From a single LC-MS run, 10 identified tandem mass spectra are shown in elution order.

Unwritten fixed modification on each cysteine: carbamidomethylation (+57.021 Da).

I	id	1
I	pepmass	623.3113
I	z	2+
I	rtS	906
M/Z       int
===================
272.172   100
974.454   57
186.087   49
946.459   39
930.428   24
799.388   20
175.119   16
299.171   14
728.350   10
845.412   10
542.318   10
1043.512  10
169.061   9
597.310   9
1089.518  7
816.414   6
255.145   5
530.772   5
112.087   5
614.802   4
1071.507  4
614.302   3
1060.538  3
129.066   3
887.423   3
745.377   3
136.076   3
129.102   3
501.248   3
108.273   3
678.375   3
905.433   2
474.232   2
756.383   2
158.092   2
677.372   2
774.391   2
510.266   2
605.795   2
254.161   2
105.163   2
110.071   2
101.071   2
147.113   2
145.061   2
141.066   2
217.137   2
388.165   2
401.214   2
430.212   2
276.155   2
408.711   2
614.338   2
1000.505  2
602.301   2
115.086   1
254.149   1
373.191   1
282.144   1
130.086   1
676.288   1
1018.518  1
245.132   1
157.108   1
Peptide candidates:
1. GQIMAMGREPR, probability 99%
Theoretical neutral mass: 1244.6118 Da; Bond coverage: 8 of 10; Observed mass: 1244.608 Da; Stretches of unproven order: G1-Q2, G7-R8
Peak identities: {"y1": 175.119, "y2": 272.172, "y3": 401.214, "y5": 614.338, "y6": 745.377, "y6^2": 373.191, "y7": 816.414, "y7^2": 408.711, "y8^2": 474.232, "y9": 1060.538, "y9^2": 530.772, "b2": 186.087, "b3": 299.171, "b4": 430.212, "b5": 501.248, "b8": 845.412, "b9": 974.454, "b10": 1071.507, "y1-H2O": 157.108, "y2-H2O": 254.161, "y2-NH3": 255.145, "y5-NH3": 597.310, "y6-NH3": 728.350, "y7-NH3": 799.388, "y8-NH3": 930.428, "y9-NH3": 1043.512, "b2-NH3": 169.061, "b3-NH3": 282.144, "a2": 158.092, "a9": 946.459, "precursor-H2O^2": 614.302, "precursor-NH3^2": 614.802, "int(IM-CO)": 217.137, "int(IM)": 245.132, "immonium Q": 101.071, "immonium R-NH3": 112.087}

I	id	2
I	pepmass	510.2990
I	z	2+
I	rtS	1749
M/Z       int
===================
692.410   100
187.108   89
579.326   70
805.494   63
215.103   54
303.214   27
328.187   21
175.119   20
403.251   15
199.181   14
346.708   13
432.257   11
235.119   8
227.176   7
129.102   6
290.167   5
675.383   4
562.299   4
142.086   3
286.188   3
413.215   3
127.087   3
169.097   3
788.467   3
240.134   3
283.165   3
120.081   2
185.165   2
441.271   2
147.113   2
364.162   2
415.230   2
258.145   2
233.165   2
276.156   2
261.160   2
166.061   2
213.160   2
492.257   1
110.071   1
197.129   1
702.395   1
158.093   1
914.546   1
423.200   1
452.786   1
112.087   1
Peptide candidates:
1. DVILFEKR, probability 99%
Theoretical neutral mass: 1018.5811 Da; Bond coverage: 7 of 7; Source protein: Plasminogen (Plg, P20918); Observed mass: 1018.583 Da; Stretches of unproven order: none
Peak identities: {"y1": 175.119, "y2": 303.214, "y3": 432.257, "y4": 579.326, "y4^2": 290.167, "y5": 692.410, "y5^2": 346.708, "y6": 805.494, "y6^2": 403.251, "y7^2": 452.786, "b2": 215.103, "b3": 328.187, "b4": 441.271, "y1-NH3": 158.093, "y2-NH3": 286.188, "y3-NH3": 415.230, "y4-NH3": 562.299, "y5-NH3": 675.383, "y6-NH3": 788.467, "a2": 187.108, "int(VI-CO)": 185.165, "int(IL-CO)": 199.181, "int(VI)": 213.160, "int(IL)": 227.176, "int(LF-CO)": 233.165, "int(EK-H2O)": 240.134, "int(EK)": 258.145, "int(LF)": 261.160, "immonium R-NH3": 112.087, "immonium F": 120.081}

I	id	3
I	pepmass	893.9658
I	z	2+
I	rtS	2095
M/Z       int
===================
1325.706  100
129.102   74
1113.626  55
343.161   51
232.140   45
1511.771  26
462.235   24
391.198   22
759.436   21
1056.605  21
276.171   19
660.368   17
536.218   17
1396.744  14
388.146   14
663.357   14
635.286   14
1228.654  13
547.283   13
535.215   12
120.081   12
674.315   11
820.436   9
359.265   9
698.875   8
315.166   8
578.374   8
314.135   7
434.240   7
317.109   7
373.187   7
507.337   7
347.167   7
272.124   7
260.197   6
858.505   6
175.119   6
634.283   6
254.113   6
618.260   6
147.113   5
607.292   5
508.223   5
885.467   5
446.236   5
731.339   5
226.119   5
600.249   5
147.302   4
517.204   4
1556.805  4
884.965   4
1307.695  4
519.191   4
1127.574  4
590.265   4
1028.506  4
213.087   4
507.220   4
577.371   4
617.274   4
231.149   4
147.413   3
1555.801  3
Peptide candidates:
1. FKDAPDGPTVVLTVDGR, probability 90%
Theoretical neutral mass: 1785.9261 Da; Bond coverage: 15 of 16; Source protein: Coagulation factor XII (F12, Q80YC5); Observed mass: 1785.917 Da; Stretches of unproven order: P8-T9
Peak identities: {"y1": 175.119, "y2": 232.140, "y3": 347.167, "y4": 446.236, "y5": 547.283, "y6": 660.368, "y7": 759.436, "y8": 858.505, "y10": 1056.605, "y11": 1113.626, "y12": 1228.654, "y13": 1325.706, "y13^2": 663.357, "y14": 1396.744, "y14^2": 698.875, "y15": 1511.771, "y16^2": 820.436, "b2": 276.171, "b3": 391.198, "b4": 462.235, "b6": 674.315, "b7": 731.339, "b10": 1028.506, "b11": 1127.574, "b15": 1555.801, "y13-H2O": 1307.695, "b3-H2O": 373.187, "a4": 434.240, "precursor-H2O^2": 884.965, "int(PD)": 213.087, "int(VDG)": 272.124, "int(KDA)": 315.166, "immonium F": 120.081, "precursor-H2O^2 iso1": 885.467, "b15 iso1": 1556.805}

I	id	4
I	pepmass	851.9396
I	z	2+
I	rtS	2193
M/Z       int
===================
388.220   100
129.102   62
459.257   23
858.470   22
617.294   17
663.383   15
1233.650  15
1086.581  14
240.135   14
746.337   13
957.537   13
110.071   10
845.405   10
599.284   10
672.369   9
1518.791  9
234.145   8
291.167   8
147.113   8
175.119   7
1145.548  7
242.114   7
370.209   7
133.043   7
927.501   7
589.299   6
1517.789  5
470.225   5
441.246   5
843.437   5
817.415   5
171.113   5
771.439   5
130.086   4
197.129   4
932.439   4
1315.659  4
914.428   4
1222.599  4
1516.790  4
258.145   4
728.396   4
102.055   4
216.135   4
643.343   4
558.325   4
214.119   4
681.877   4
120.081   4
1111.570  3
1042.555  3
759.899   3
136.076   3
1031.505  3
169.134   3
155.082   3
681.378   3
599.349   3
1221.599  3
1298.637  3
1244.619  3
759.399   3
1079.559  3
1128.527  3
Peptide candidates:
1. (-17.03)-QTEKFEVSVNVAPGSK, probability 99%
Theoretical neutral mass: 1701.8574 Da; Bond coverage: 13 of 15; Source protein: Inter alpha-trypsin inhibitor, heavy chain 4 (Itih4, A6X935); Observed mass: 1701.865 Da; Stretches of unproven order: Q1-E3
Peak identities: {"y1": 147.113, "y2": 234.145, "y3": 291.167, "y4": 388.220, "y5": 459.257, "y6": 558.325, "y7": 672.369, "y8": 771.439, "y9": 858.470, "y10": 957.537, "y11": 1086.581, "y12": 1233.650, "y13^2": 681.378, "b4": 470.225, "b5": 617.294, "b6": 746.337, "b7": 845.405, "b8": 932.439, "b9": 1031.505, "b10": 1145.548, "b11": 1244.619, "b12": 1315.659, "y1-H2O": 129.102, "y1-NH3": 130.086, "y2-H2O": 216.135, "y4-H2O": 370.209, "y5-H2O": 441.246, "b5-H2O": 599.284, "b8-H2O": 914.428, "b10-NH3": 1128.527, "b12-NH3": 1298.637, "a5": 589.299, "a7": 817.415, "int(PG)": 155.082, "int(VA)": 171.113, "int(VN)": 214.119, "int(EK-H2O)": 240.135, "int(PGS)": 242.114, "int(EK)": 258.145, "immonium E": 102.055, "immonium F": 120.081, "y13^2 iso1": 681.877}

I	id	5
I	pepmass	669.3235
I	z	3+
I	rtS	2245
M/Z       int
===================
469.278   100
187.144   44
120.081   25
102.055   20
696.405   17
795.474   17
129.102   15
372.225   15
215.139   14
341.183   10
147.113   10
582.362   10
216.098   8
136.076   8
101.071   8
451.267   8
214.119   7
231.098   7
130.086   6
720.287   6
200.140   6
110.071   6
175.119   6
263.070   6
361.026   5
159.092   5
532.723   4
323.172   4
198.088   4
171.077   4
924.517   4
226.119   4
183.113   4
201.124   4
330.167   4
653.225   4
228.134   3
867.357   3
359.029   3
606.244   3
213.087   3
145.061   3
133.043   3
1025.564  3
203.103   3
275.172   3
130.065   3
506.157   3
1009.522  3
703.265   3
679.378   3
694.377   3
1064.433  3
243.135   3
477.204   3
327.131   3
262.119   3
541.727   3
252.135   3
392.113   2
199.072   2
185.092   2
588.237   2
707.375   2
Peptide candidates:
1. TLDM(+15.99)ENFNTEVNIPPGAK, probability 99%
Theoretical neutral mass: 2004.9463 Da; Bond coverage: 15 of 17; Source protein: Inter-alpha-trypsin inhibitor heavy chain H2 (Itih2, Q61703); Observed mass: 2004.949 Da; Stretches of unproven order: T1-L2, G16-A17
Peak identities: {"y1": 147.113, "y3": 275.172, "y4": 372.225, "y5": 469.278, "y6": 582.362, "y7": 696.405, "y8": 795.474, "y9": 924.517, "y10": 1025.564, "b2": 215.139, "b3": 330.167, "b4": 477.204, "b5": 606.244, "b6": 720.287, "b7": 867.357, "y1-H2O": 129.102, "y1-NH3": 130.086, "y2-H2O": 200.140, "y2-NH3": 201.124, "y7-NH3": 679.378, "b5-H2O": 588.237, "b6-NH3": 703.265, "b9-H2O": 1064.433, "a2": 187.144, "int(NT-H2O)": 198.088, "int(TE-CO)": 203.103, "int(TE-H2O)": 213.087, "int(VN)": 214.119, "int(NT)": 216.098, "int(PGA)": 226.119, "int(NI)": 228.134, "int(TE)": 231.098, "int(PPG)": 252.135, "int(NF)": 262.119, "int(DM(+15.99))": 263.070, "int(PPGA)": 323.172, "int(DM(+15.99)E)": 392.113, "int(DM(+15.99)EN)": 506.157, "immonium E": 102.055, "immonium F": 120.081}

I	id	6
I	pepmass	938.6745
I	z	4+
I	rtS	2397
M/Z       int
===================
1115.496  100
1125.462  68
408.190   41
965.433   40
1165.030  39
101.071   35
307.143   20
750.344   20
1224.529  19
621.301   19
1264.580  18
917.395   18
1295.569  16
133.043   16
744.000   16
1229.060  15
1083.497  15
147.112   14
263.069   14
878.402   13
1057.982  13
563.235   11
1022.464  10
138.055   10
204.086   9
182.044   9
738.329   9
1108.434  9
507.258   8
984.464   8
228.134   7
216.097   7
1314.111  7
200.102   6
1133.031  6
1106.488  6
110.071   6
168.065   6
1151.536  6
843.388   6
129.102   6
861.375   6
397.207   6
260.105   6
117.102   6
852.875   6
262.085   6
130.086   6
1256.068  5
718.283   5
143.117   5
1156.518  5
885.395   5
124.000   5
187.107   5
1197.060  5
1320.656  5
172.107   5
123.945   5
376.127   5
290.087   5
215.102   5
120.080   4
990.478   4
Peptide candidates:
1. DM(+15.99)TNGSCKPVNTFVHEPLADVQAVCSQENVTCK, probability 99%
Theoretical neutral mass: 3750.6746 Da; Bond coverage: 18 of 32; Observed mass: 3750.669 Da; Stretches of unproven order: D1-M2, T3-H15, P17-L18
Peak identities: {"y1": 147.112, "y2": 307.143, "y3": 408.190, "y4": 507.258, "y5": 621.301, "y6": 750.344, "y7": 878.402, "y8": 965.433, "y9": 1125.462, "y9^2": 563.235, "y10": 1224.529, "y11": 1295.569, "b2": 263.069, "b15^2": 852.875, "b16^2": 917.395, "b18^2": 1022.464, "b19^2": 1057.982, "b20^2": 1115.496, "b20^3": 744.000, "b21^2": 1165.030, "b22^2": 1229.060, "b23^2": 1264.580, "b23^3": 843.388, "b24^2": 1314.111, "y1-H2O": 129.102, "y1-NH3": 130.086, "y7-NH3": 861.375, "y9-NH3": 1108.434, "b20-H2O^2": 1106.488, "b21-NH3^2": 1156.518, "b23-NH3^2": 1256.068, "int(QA-CO)": 172.107, "int(DV-CO)": 187.107, "int(QA)": 200.102, "int(DV)": 215.102, "int(TN)": 216.097, "int(VQ)": 228.134, "int(VC)": 260.105, "int(TC)": 262.085, "int(CSQ)": 376.127, "int(PLAD)": 397.207, "immonium Q": 101.071, "immonium H": 110.071, "immonium F": 120.080, "immonium C(cam)": 133.043}

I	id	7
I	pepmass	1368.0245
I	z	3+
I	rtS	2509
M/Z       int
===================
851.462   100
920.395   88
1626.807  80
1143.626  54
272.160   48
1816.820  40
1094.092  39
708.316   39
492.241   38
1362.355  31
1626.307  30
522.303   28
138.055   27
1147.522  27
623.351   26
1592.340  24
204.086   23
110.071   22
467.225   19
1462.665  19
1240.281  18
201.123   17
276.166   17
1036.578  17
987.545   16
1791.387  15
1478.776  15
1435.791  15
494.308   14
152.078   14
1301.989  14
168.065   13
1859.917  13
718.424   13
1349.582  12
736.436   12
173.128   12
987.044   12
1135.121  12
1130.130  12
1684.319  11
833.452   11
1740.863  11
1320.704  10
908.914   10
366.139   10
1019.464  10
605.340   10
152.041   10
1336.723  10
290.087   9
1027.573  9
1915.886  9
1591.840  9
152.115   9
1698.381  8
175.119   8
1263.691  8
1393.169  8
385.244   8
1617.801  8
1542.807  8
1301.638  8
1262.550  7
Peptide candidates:
1. TVAIHTLDPEKLGQGGVQKVDVPAADLSDQVPDTDSETR, probability 99%
Theoretical neutral mass: 4101.0502 Da; Bond coverage: 21 of 38; Source protein: Complement C3 (C3, P01027); Observed mass: 4101.052 Da; Stretches of unproven order: T1-V2, P9-K19, P23-D26, P32-D33, T34-D35, S36-E37
Peak identities: {"y1": 175.119, "y2": 276.166, "y4": 492.241, "y6": 708.316, "y8": 920.395, "y9": 1019.464, "y10": 1147.522, "y11": 1262.550, "y12": 1349.582, "y13": 1462.665, "y17": 1816.820, "y17^2": 908.914, "y18": 1915.886, "y31^2": 1626.307, "b2": 201.123, "b3": 272.160, "b4": 385.244, "b5": 522.303, "b6": 623.351, "b7": 736.436, "b8": 851.462, "b19^2": 987.044, "b20^2": 1036.578, "b21^2": 1094.092, "b22^2": 1143.626, "b26^2": 1320.704, "b31^2": 1591.840, "y31-NH3^2": 1617.801, "b6-H2O": 605.340, "b7-H2O": 718.424, "b8-H2O": 833.452, "b20-H2O^2": 1027.573, "b22-NH3^2": 1135.121, "a2": 173.128, "a5": 494.308, "precursor-NH3^3": 1362.355, "int(HTLD)": 467.225, "immonium H": 110.071, "b19^2 iso1": 987.545, "b31^2 iso1": 1592.340, "y31^2 iso1": 1626.807}

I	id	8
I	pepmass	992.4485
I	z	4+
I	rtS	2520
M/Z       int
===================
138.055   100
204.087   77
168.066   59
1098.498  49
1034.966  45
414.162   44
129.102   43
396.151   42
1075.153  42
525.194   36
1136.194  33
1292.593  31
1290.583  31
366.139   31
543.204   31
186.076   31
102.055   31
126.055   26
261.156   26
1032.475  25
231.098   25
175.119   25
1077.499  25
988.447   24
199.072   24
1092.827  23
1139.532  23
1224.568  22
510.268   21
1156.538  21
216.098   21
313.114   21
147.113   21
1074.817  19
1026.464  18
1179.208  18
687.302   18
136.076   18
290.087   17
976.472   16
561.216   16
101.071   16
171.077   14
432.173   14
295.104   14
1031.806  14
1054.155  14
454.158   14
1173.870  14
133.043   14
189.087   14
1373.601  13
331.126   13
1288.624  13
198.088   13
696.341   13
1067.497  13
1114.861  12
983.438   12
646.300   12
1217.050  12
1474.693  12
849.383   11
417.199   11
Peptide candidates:
1. ESNTELAEDCEIKHLGQSLDCNANVYM(+15.99)RPWENK, probability 90%
Theoretical neutral mass: 3965.7619 Da; Bond coverage: 13 of 32; Source protein: Kininogen-1 (Kng1, O08677); Observed mass: 3965.765 Da; Stretches of unproven order: E1-N3, D9-I12, H14-D20, C21-V25, M27-E31
Peak identities: {"y1": 147.113, "y2": 261.156, "y7": 976.472, "y8": 1139.532, "y13^2": 849.383, "y20^2": 1224.568, "y21^2": 1288.624, "y25^3": 1031.806, "y26^3": 1074.817, "y27^3": 1098.498, "y28^3": 1136.194, "y29^3": 1179.208, "b3": 331.126, "b4": 432.173, "b5": 561.216, "y1-H2O": 129.102, "b2-H2O": 199.072, "b3-H2O": 313.114, "b4-H2O": 414.162, "b5-H2O": 543.204, "a1": 102.055, "a2": 189.087, "immonium Q": 101.071, "immonium C(cam)": 133.043, "immonium Y": 136.076, "y26^3 iso1": 1075.153}

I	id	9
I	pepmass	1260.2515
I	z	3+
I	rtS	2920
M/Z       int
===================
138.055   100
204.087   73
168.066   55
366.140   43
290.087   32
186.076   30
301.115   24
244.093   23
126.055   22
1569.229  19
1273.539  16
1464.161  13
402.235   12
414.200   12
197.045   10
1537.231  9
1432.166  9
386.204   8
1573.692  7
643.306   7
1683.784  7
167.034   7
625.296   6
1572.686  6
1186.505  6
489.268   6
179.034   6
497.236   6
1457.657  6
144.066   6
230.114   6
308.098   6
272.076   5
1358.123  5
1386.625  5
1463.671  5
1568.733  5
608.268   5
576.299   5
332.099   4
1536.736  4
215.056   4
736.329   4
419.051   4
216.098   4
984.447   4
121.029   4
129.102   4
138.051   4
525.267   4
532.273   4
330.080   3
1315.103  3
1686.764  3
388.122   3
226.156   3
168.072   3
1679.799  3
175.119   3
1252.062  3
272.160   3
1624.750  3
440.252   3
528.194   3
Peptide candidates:
1. NEGITQPLPDSPKPM(+15.99)GTDQAIDALSSDFTCSSPTGK, probability 85%
Theoretical neutral mass: 3777.7350 Da; Bond coverage: 15 of 35; Source protein: Calpastatin (Cast, P51125); Observed mass: 3777.733 Da; Stretches of unproven order: N1-E2, T5-Q6, P7-L8, P9-I21, S26-D27, F28-T29, P33-K36
Peak identities: {"y4": 402.235, "y5": 489.268, "y6": 576.299, "y7": 736.329, "y9": 984.447, "y11": 1186.505, "y12": 1273.539, "y13": 1386.625, "y14": 1457.657, "y15": 1572.686, "y28^2": 1463.671, "y30^2": 1568.733, "b2": 244.093, "b3": 301.115, "b4": 414.200, "b6": 643.306, "y1-H2O": 129.102, "y30-CH4SO^2": 1536.736, "b5-H2O": 497.236, "b6-H2O": 625.296, "a2": 216.098, "a4": 386.204, "int(GIT)": 272.160, "int(ITQP)": 440.252, "int(PDSPK)": 525.267, "y28^2 iso1": 1464.161, "y30-CH4SO^2 iso1": 1537.231, "y15 iso1": 1573.692}

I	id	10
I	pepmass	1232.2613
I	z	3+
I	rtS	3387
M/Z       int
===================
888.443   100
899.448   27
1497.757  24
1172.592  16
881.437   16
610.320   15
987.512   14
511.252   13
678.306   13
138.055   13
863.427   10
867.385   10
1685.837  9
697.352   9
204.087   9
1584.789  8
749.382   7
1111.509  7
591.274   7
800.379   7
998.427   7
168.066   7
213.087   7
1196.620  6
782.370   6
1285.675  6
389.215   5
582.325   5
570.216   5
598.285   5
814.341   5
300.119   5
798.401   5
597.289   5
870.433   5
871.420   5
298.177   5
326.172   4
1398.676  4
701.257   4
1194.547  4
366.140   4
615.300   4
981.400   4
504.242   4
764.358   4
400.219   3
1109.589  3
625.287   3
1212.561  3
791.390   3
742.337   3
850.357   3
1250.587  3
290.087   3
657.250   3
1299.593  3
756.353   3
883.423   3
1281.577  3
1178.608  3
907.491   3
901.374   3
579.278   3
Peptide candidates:
1. TTSPDLGQVPLSPDDNQMITSPDLGQVPLSSDNQK, probability 99%
Theoretical neutral mass: 3693.7680 Da; Bond coverage: 17 of 34; Source protein: Coagulation factor V (F5, O88783); Observed mass: 3693.762 Da; Stretches of unproven order: T1-L6, G7-Q8, P10-L11, P13-I19, P22-D23, G25-Q26, N33-K35
Peak identities: {"y3": 389.215, "y4": 504.242, "y5": 591.274, "y6": 678.306, "y7": 791.390, "y8": 888.443, "y9": 987.512, "y11": 1172.592, "y12": 1285.675, "y14": 1497.757, "y14^2": 749.382, "y15": 1584.789, "y16": 1685.837, "y26^2": 1398.676, "b6": 615.300, "b8": 800.379, "b9": 899.448, "b11": 1109.589, "b12": 1196.620, "y8-H2O": 870.433, "y8-NH3": 871.420, "b6-H2O": 597.289, "b8-H2O": 782.370, "b9-H2O": 881.437, "b12-H2O": 1178.608, "int(PD)": 213.087, "int(PLS)": 298.177, "int(SPD)": 300.119, "int(PDL)": 326.172, "int(PDLGQ)": 511.252, "int(PDDNQ)": 570.216, "int(PDLGQV)": 610.320, "int(PLSPDD)": 625.287, "int(PDDNQM)": 701.257}

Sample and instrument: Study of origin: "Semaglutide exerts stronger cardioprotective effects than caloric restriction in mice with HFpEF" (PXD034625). This one is from Mus musculus. Recorded for this sample: material: blood plasma. Digestion protease: trypsin. Method used for fragmentation: HCD.